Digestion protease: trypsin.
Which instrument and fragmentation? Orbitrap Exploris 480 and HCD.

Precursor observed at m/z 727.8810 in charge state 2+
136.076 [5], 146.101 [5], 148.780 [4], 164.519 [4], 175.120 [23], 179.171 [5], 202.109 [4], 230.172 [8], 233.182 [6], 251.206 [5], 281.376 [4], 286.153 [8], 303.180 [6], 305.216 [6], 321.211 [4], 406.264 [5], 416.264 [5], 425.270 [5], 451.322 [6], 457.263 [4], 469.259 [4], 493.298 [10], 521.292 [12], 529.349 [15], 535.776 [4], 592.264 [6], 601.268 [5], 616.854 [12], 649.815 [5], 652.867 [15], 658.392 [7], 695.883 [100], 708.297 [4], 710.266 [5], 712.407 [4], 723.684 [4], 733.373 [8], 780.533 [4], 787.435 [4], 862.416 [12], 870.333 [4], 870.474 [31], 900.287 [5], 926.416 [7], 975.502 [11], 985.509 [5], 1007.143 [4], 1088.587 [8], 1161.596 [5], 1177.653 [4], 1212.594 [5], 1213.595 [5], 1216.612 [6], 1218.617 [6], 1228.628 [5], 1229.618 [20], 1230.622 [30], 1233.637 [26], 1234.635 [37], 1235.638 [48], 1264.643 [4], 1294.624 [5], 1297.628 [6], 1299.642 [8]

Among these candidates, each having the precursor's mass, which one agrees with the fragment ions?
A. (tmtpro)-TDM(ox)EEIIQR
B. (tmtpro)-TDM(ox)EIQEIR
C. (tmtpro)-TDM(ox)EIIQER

A, that is, (tmtpro)-TDM(ox)EEIIQR.

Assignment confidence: 99%
Marked peaks: 175.12: y1 | 286.15: y2-NH3 | 303.18: y2 | 305.22: intact tag | 406.26: b1 | 416.26: y3 | 493.30: a2 | 521.29: b2 | 529.35: y4 | 658.39: y5 | 695.88: precursor-CH4SO++ | 733.37: b4-CH4SO | 787.44: y6 | 862.42: b5-CH4SO | 870.47: y7-CH4SO | 926.42: b5 | 975.50: b6-CH4SO | 1088.59: b7-CH4SO